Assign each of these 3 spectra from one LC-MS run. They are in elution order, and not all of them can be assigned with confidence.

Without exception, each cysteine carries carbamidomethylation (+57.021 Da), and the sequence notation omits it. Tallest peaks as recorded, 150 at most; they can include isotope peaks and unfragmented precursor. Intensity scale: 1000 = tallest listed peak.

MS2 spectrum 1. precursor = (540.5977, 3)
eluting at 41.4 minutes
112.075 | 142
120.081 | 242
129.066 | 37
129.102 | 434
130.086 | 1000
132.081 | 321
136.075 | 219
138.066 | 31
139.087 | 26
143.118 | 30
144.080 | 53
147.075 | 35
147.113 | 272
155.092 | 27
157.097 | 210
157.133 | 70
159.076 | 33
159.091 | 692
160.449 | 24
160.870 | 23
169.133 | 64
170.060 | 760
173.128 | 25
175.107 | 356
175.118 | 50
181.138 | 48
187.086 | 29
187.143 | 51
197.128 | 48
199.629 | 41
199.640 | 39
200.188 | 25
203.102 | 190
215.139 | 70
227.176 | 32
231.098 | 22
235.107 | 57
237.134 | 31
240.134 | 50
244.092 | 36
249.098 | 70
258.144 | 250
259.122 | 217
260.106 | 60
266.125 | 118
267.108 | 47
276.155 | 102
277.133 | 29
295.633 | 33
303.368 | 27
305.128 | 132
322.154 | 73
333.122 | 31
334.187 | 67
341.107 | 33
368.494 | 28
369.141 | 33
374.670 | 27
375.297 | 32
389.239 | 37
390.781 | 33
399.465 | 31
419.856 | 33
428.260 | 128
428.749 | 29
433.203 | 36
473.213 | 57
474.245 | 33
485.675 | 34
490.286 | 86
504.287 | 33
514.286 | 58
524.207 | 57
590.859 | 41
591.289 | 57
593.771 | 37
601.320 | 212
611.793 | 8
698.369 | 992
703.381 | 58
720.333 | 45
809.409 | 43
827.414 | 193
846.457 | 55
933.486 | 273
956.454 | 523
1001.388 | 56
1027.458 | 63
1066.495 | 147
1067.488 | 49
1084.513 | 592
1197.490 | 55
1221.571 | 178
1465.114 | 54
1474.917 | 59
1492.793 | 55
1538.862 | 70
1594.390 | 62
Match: WYAEHSENLTLEK (85%)
Modifications: none; Explained intensity: 30%
What each peak is:
* 129.102 = y1-H2O
* 130.086 = y1-NH3
* 136.075 = imm Y
* 147.113 = y1
* 159.091 = imm W
* 237.134 = y4-NH3²⁺
* 258.144 = y2-H2O
* 276.155 = y2
* 322.154 = a2
* 389.239 = y3
* 490.286 = y4
* 591.289 = y10-H2O²⁺
* 846.457 = y7
* 933.486 = y8

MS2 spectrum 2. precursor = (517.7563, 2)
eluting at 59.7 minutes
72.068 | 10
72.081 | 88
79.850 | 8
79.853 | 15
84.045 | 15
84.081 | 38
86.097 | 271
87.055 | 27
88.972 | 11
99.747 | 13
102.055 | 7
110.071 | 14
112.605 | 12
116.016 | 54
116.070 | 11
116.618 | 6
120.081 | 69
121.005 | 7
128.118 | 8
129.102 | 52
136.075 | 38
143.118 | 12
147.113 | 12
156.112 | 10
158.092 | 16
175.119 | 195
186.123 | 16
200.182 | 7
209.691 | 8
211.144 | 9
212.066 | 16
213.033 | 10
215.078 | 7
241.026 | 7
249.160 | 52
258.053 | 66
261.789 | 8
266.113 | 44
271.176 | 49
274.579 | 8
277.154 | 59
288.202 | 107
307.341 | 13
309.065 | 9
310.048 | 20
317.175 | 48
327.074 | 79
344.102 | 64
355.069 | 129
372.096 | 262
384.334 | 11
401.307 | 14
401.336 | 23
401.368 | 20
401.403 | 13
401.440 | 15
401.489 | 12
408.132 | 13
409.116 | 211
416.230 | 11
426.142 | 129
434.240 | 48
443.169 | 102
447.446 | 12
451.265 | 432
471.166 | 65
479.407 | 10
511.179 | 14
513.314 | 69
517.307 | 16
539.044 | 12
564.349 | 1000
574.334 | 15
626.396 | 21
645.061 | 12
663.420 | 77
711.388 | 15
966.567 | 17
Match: none found

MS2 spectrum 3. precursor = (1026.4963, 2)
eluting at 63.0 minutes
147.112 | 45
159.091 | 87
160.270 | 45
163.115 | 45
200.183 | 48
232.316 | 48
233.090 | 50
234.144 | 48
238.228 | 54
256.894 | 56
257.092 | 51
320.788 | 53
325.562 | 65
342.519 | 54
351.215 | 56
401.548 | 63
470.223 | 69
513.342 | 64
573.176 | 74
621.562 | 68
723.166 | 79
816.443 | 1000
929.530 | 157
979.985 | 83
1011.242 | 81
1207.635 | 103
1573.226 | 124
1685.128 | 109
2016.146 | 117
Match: WSDQTDINYIPVSADISK (60%)
What each peak is:
* 147.112 = y1
* 159.091 = imm W
* 234.144 = y2
* 470.223 = PVSAD internal
* 816.443 = y8
* 929.530 = y9

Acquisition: The sample under study is from Schistosoma mansoni. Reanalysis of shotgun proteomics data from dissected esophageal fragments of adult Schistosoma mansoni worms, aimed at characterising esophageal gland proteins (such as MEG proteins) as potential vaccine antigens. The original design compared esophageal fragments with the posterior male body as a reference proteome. Experimental condition: material: esophageal fragment of adult worm; time: adult, 45 days after mouse infection. enzyme=trypsin. Data were collected on Q Exactive HF.